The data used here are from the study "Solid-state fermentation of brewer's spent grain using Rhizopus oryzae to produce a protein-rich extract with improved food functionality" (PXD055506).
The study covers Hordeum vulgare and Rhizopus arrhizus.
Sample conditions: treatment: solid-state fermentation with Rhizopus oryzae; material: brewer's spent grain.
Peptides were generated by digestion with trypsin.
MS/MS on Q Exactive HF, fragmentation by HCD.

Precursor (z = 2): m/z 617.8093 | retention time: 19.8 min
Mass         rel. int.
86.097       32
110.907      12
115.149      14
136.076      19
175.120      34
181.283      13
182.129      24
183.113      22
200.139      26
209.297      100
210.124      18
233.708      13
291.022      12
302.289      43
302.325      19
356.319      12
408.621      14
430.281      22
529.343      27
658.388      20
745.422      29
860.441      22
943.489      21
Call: QVM[Oxidation]DSEVAAIR, 99%
Modified residues: oxidation on M3
Chemical formula: C50H87N15O19S
Monoisotopic mass: 1233.6023 Da
Share of listed intensity explained: 44%
Measured neutral mass: 1233.604 Da
Order not fixed by the main ion series: Q1-M3, A8-I10
Assigned peaks: 175.120 y1, 430.281 y4, 529.343 y5, 658.388 y6, 745.422 y7, 860.441 y8, 943.489 y9-CH4SO, 210.124 b2-H2O, 200.139 a2, 86.097 imm. L/I